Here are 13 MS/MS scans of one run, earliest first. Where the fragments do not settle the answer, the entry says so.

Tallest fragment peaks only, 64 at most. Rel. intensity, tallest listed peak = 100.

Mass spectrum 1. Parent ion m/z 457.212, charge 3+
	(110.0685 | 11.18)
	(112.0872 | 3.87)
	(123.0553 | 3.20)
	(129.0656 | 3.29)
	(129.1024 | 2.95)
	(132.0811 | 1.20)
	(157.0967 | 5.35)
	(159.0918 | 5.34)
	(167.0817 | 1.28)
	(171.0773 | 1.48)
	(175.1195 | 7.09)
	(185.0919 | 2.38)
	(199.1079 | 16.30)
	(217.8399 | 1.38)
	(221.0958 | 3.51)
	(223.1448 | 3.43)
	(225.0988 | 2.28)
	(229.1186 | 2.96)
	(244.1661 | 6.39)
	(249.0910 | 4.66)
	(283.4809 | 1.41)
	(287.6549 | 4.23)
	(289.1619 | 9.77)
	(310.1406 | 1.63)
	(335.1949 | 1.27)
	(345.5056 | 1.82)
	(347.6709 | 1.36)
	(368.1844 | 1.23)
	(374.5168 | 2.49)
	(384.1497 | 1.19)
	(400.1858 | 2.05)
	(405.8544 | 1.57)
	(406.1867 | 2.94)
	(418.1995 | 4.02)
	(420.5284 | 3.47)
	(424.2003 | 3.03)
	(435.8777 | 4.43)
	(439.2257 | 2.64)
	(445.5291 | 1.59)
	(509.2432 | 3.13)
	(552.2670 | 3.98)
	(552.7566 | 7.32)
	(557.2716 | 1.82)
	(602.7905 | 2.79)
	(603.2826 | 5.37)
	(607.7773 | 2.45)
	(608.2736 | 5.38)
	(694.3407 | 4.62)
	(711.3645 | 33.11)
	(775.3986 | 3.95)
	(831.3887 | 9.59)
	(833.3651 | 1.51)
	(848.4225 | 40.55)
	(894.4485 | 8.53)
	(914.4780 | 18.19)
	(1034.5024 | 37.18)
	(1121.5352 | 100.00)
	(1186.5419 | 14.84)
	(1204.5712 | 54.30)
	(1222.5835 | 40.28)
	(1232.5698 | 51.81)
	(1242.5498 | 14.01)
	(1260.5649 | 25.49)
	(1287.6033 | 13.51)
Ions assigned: none made
Matches: no confident match

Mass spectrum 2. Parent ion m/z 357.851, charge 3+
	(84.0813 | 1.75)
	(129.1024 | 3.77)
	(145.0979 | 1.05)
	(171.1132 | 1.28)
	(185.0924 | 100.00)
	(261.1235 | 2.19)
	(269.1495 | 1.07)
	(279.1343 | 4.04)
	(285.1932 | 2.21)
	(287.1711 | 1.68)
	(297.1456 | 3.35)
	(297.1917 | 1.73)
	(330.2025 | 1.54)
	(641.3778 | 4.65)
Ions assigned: none made
Matches: none found

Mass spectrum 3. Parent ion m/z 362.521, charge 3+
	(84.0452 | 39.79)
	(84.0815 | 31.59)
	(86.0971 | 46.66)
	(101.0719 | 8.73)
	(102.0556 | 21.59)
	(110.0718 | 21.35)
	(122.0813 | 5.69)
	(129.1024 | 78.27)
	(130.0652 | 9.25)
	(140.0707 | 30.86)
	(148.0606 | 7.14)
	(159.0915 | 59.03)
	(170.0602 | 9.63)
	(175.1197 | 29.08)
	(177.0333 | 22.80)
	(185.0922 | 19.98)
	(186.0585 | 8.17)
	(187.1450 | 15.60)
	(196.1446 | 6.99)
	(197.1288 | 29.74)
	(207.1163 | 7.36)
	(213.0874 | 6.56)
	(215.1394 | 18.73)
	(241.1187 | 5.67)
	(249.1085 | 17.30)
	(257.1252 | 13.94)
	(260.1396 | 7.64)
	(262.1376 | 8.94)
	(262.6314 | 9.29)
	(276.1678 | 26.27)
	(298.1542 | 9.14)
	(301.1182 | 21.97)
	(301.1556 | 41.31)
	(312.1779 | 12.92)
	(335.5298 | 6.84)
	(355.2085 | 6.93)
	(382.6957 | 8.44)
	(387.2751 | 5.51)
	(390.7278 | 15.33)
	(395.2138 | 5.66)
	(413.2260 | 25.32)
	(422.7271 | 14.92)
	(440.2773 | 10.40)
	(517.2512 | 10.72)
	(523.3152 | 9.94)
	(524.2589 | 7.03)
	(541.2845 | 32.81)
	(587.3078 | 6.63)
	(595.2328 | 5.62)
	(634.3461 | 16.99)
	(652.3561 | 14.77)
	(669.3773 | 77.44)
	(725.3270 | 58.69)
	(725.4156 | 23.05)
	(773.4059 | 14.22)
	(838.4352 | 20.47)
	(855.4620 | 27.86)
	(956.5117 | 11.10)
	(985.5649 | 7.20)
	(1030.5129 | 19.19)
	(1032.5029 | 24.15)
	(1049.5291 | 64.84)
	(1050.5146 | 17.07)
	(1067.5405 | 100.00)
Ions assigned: 175.1197 y1, 276.1678 y2, 413.2260 y3, 207.1163 y3++, 541.2845 y4, 669.3773 y5, 855.4620 y6, 956.5117 y7, 395.2138 y3-H2O, 524.2589 y4-NH3, 262.1376 y4-H2O++, 262.6314 y4-NH3++, 652.3561 y5-NH3, 838.4352 y6-NH3, 213.0874 b2-H2O, 102.0556 a1, 84.0452 immonium E-H2O, 84.0815 immonium K-NH3, 101.0719 immonium Q, 110.0718 immonium H, 159.0915 immonium W
Matches:
1. ETWKQHTR: 99%
Monoisotopic mass: 1084.5414 Da
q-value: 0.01

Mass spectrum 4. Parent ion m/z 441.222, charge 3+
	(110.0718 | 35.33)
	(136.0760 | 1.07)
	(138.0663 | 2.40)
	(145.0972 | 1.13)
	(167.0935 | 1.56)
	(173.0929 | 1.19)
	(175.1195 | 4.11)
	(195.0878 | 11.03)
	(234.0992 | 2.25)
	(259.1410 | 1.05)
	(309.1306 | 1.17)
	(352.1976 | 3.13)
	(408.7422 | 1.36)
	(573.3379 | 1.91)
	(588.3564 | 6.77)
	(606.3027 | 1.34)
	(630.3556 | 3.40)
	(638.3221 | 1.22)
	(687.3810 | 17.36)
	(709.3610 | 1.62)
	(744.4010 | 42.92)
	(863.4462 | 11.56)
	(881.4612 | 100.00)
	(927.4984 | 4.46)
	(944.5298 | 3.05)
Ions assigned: none made
Matches: no reliable match

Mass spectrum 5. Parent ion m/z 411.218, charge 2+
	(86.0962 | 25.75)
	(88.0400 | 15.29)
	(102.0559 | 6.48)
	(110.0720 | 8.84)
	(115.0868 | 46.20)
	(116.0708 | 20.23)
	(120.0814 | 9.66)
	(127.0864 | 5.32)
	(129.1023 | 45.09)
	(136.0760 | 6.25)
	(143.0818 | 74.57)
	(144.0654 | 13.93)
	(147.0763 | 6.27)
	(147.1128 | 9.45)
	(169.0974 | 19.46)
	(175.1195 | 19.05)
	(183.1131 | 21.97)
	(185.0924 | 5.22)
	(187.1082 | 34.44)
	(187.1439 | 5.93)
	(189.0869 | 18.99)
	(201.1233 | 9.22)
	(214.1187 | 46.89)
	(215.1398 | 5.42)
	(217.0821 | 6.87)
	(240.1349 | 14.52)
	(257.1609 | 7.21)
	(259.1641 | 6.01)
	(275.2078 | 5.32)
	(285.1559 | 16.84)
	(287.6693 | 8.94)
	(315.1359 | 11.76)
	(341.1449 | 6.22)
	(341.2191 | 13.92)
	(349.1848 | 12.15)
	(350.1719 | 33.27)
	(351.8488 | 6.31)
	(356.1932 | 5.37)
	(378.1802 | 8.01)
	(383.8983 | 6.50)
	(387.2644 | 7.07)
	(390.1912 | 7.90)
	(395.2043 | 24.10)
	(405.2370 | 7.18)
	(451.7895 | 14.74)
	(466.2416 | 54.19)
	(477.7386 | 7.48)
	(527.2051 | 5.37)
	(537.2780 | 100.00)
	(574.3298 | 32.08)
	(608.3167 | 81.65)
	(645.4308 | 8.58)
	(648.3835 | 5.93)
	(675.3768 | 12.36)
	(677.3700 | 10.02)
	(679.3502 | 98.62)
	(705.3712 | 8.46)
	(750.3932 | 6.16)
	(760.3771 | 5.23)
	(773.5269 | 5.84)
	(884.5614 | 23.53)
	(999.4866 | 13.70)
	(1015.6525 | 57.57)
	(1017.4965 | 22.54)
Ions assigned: 175.1195 y1, 395.2043 y3, 466.2416 y4, 537.2780 y5, 608.3167 y6, 679.3502 y7, 750.3932 y8, 143.0818 b2, 214.1187 b3, 285.1559 b4, 356.1932 b5, 378.1802 y3-NH3, 115.0868 a2, 257.1609 a4, 136.0760 immonium Y
Matches:
1. AAAAAAYGR: 98%
Monoisotopic mass: 820.4192 Da
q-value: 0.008

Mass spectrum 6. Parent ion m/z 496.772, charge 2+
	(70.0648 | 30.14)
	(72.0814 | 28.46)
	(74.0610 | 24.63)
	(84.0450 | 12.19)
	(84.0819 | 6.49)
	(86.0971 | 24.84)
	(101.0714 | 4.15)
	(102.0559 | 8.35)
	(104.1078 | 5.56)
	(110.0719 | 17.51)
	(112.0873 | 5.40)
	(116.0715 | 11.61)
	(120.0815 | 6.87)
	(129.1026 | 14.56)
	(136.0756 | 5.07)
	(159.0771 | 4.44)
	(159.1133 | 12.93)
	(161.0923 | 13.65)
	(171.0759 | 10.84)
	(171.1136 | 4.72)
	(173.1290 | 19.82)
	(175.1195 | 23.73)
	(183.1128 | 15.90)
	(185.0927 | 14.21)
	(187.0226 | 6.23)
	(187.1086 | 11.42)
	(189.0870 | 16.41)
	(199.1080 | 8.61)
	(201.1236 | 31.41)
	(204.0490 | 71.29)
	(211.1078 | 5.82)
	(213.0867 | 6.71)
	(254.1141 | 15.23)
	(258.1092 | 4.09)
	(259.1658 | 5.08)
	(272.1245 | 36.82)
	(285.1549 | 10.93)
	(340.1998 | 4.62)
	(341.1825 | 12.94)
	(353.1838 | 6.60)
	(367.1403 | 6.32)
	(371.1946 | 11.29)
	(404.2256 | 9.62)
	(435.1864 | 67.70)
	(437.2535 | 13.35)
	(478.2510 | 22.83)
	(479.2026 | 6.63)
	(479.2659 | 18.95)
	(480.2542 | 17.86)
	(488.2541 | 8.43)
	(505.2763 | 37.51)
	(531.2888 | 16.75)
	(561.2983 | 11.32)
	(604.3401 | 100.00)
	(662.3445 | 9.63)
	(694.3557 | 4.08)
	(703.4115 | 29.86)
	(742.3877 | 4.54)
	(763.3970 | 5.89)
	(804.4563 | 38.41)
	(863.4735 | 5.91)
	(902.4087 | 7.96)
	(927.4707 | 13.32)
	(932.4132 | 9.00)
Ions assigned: none made
Matches: no reliable match

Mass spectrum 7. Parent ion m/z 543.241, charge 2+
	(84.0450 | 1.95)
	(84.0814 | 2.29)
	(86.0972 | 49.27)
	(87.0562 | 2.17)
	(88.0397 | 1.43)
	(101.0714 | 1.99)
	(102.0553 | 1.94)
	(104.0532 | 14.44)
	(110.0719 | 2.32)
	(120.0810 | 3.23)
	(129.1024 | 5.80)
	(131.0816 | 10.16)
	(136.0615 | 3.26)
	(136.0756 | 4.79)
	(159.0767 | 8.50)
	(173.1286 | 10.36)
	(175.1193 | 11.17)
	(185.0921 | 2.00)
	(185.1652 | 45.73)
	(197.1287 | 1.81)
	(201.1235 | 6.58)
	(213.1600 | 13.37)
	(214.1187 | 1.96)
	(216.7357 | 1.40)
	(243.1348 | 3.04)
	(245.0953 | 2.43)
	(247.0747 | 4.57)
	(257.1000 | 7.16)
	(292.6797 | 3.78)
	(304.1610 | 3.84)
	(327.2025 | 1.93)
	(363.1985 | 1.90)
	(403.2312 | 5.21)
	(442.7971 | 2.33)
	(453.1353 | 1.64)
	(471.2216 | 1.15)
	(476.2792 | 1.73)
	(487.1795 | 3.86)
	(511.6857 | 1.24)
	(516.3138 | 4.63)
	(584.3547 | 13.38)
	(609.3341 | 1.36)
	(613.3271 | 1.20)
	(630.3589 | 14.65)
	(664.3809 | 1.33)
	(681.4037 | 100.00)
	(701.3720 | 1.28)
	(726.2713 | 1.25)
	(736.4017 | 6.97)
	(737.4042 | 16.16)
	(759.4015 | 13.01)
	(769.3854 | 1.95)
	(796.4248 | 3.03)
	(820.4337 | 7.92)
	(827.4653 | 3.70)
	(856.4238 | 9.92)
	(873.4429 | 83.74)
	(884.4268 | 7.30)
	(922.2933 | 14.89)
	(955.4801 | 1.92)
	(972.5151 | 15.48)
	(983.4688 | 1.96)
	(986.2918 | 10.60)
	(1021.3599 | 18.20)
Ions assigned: none made
Matches: no confident match
A peptide near this m/z would explain some peaks: IVNENLVER, 2+, precursor 543.30. Ions: 175.1193 y1, 213.1600 b2, 304.1610 y2, 327.2025 b3, 403.2312 y3, 516.3138 y4, 630.3589 y5, 759.4015 y6, 873.4429 y7, 972.5151 y8

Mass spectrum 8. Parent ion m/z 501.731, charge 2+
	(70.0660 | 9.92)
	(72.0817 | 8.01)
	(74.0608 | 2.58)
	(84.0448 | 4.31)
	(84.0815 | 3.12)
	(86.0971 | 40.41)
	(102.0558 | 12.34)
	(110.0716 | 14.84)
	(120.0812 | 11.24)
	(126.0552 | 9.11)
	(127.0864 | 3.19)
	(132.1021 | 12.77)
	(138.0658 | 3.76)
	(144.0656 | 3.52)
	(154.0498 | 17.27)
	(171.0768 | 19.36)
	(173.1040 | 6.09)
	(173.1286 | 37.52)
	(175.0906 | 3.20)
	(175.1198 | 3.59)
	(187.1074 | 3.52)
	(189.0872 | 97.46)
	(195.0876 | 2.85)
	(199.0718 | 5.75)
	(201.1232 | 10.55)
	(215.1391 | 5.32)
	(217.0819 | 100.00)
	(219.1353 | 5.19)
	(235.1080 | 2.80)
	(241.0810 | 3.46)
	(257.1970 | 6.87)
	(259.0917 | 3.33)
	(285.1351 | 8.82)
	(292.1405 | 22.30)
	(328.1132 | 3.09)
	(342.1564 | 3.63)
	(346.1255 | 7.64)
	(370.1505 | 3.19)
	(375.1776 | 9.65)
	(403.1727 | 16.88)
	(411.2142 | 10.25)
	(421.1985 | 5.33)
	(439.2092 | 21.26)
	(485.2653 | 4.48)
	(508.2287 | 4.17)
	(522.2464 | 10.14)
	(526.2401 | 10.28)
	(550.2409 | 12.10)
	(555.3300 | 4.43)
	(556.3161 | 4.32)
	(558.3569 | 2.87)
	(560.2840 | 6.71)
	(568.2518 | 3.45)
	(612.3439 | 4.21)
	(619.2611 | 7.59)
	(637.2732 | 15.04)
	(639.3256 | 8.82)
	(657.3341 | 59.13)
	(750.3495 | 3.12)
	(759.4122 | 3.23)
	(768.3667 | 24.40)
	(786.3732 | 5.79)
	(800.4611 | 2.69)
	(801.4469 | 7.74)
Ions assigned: 132.1021 y1, 219.1353 y2, 560.2840 y5, 657.3341 y6, 786.3732 y7, 217.0819 b2, 346.1255 b3, 201.1232 y2-H2O, 639.3256 y6-H2O, 768.3667 y7-H2O, 199.0718 b2-H2O, 328.1132 b3-H2O, 189.0872 a2, 195.0876 internal GH, 235.1080 internal FS, 241.0810 internal EE-H2O, 259.0917 internal EE, 285.1351 internal HF, 292.1405 internal PGH, 342.1564 internal GHF, 439.2092 internal PGHF, 526.2401 internal PGHFS, 70.0660 immonium P, 84.0448 immonium E-H2O, 86.0971 immonium L/I, 102.0558 immonium E, 110.0716 immonium H, 120.0812 immonium F
Matches:
1. SEEPGHFSL: 75%

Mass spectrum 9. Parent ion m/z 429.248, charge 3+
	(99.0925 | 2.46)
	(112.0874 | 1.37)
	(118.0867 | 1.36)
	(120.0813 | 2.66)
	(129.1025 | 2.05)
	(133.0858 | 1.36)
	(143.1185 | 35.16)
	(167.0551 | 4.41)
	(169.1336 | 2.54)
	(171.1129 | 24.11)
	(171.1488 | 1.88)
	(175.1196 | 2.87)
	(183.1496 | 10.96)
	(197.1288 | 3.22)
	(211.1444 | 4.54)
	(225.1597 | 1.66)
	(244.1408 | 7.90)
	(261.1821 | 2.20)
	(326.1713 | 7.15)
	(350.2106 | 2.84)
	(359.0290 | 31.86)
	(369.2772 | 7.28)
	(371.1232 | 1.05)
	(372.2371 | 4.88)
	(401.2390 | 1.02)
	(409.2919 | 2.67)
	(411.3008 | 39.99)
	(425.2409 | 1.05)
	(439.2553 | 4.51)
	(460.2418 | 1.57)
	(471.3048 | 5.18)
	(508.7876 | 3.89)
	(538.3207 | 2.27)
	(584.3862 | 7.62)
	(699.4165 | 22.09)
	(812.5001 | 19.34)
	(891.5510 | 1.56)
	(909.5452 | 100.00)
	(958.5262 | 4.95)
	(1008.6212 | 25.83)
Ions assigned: none made
Matches: unknown

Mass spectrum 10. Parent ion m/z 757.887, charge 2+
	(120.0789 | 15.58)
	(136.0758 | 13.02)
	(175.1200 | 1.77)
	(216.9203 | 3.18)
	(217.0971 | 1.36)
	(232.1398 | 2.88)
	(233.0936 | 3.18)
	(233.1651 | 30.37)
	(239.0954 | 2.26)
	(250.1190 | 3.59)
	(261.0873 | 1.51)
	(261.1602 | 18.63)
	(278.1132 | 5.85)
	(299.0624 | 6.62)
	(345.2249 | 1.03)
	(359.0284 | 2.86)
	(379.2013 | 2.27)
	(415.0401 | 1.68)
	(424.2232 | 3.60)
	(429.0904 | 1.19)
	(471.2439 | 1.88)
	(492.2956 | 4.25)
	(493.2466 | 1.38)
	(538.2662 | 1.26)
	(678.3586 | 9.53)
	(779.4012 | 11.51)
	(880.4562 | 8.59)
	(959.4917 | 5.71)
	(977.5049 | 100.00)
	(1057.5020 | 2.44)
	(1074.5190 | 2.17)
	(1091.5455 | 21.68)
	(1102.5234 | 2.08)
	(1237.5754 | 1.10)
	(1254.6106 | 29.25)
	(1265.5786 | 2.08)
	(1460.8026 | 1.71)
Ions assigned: none made
Matches: not identified

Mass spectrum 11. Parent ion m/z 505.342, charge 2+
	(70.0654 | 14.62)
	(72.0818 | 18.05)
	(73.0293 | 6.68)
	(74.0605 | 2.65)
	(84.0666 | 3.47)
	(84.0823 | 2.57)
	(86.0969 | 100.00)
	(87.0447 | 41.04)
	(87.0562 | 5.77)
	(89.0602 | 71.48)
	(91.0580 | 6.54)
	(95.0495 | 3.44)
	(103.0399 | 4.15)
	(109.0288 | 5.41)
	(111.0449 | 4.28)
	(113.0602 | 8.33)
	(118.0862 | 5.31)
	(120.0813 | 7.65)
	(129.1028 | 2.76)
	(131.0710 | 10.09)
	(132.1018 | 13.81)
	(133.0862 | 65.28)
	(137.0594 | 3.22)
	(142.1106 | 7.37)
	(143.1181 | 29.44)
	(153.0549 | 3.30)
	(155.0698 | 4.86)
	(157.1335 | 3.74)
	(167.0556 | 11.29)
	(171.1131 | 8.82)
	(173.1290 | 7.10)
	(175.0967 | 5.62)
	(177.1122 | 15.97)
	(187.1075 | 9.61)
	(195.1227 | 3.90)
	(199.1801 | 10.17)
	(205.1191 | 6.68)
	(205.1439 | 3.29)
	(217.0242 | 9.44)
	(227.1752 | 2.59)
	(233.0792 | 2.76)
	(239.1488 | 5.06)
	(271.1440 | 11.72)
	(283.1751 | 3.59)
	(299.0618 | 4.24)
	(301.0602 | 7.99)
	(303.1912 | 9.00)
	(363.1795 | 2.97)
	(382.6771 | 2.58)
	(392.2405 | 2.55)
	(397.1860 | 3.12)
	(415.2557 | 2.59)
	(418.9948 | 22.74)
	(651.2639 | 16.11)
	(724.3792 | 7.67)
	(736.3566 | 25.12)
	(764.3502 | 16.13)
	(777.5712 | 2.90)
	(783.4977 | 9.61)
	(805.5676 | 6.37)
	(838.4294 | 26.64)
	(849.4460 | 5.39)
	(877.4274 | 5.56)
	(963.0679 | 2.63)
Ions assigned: none made
Matches: unassigned

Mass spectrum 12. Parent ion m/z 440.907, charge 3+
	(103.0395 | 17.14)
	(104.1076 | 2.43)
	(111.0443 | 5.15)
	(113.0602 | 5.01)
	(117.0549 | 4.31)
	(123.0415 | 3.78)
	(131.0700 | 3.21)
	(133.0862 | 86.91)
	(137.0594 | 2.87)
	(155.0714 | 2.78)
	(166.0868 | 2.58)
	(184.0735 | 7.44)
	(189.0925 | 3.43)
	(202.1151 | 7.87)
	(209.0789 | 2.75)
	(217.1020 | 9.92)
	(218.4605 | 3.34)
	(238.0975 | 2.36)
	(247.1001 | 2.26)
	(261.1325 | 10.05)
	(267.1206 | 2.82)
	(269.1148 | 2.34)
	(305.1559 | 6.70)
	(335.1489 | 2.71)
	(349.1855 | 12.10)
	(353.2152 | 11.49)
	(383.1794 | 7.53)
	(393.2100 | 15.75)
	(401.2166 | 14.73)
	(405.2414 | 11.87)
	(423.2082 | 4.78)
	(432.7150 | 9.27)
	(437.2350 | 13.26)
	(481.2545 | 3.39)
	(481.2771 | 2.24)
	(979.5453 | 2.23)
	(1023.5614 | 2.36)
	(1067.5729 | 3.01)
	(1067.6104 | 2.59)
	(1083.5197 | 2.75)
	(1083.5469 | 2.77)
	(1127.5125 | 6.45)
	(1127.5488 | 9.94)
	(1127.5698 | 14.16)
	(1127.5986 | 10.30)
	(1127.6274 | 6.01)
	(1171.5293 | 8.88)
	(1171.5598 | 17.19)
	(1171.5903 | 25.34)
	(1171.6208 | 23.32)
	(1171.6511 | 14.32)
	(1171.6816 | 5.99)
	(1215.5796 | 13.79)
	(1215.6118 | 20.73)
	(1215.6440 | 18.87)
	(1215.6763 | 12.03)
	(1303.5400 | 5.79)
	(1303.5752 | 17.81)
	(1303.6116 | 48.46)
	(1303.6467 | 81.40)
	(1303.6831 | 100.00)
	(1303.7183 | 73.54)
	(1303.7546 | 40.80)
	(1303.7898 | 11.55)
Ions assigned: none made
Matches: no peptide assigned

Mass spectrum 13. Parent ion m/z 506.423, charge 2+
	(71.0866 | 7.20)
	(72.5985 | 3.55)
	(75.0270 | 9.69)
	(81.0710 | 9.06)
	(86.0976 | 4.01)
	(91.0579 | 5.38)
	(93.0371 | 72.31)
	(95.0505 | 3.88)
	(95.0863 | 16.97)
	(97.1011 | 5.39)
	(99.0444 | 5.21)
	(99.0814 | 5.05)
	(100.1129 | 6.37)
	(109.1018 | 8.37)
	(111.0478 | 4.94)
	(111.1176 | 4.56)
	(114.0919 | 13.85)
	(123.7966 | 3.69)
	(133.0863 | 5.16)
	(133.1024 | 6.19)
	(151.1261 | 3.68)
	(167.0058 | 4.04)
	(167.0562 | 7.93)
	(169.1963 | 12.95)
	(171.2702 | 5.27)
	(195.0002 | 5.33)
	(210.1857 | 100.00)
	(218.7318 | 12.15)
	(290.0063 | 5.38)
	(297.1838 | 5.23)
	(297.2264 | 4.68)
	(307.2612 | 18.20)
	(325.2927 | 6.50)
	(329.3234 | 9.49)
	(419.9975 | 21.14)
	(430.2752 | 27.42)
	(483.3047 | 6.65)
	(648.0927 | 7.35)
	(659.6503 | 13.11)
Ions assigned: none made
Matches: no confident match

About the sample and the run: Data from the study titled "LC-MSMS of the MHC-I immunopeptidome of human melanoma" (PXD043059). Derived from Homo sapiens. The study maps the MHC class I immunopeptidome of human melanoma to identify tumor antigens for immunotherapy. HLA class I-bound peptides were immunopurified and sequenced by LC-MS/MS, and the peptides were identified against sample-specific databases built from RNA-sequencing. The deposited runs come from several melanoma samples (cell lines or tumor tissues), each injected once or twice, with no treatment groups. The samples were not digested with a protease. Recorded on orbitrap.